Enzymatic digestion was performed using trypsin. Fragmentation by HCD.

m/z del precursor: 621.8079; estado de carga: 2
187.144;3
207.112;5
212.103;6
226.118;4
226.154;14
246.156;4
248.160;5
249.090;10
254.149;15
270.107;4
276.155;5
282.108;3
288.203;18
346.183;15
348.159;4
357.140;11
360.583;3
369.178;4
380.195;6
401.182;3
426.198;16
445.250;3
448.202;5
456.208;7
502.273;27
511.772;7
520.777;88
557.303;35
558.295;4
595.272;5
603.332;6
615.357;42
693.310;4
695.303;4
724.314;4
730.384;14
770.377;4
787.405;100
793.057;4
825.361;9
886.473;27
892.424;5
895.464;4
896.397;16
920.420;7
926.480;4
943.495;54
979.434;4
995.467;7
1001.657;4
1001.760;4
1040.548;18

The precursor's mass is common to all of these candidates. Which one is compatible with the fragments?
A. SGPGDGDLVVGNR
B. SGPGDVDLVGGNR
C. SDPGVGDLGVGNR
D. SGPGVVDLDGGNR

Select C (SDPGVGDLGVGNR).

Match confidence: 0.99
What each peak is:
ion	m/z
internal-PGV	254.149
internal-DPG	270.107
b3-H2O	282.108
y3	346.183
b4	357.140
internal-DPGV	369.178
internal-PGVGD	426.198
y4	445.250
b5	456.208
y5	502.273
y11-H2O^2	511.772
y11^2	520.777
y6	615.357
y7	730.384
y8-NH3	770.377
y8	787.405
y9	886.473
y10	943.495
y11	1040.548
Probably mixed in: M(ox)TVATEFGDEK [z=2] - b2 249.090, y2 276.155, b3 348.159, y4 448.202, y5 595.272, y6 724.314, y7 825.361, y8 896.397, y9 995.467